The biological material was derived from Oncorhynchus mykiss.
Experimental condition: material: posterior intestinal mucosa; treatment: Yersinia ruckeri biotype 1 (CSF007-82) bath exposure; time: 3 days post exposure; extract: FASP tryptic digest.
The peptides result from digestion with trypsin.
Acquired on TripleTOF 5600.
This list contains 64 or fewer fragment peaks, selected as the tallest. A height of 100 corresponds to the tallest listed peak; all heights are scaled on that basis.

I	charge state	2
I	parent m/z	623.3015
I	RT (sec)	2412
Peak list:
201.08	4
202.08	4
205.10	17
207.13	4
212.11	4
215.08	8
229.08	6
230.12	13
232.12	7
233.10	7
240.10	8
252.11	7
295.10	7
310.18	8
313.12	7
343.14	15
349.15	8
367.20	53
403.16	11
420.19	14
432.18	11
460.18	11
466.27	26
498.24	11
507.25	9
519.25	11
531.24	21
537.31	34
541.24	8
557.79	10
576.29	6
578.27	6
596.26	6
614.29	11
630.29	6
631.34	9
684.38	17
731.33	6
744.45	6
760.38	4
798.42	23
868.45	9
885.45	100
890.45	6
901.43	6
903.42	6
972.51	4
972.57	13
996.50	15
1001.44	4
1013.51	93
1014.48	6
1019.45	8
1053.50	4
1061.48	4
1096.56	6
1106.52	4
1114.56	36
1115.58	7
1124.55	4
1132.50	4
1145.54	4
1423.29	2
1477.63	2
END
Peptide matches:
1) MTQSNFAVGYK | 99%
Order taken from the database: Y10-K11
What each peak is:
ion	m/z
a2	205.10
b2-H2O	215.08
internal TQ	230.12
b2	233.10
y2	310.18
b3-H2O	343.14
y3	367.20
y4	466.27
y9-H2O 2+	498.24
y9 2+	507.25
y5	537.31
y10 2+	557.79
precursor-H2O 2+	614.29
y6	684.38
y7	798.42
y8	885.45
y9-NH3	996.50
y9	1013.51
y10-H2O	1096.56
y10	1114.56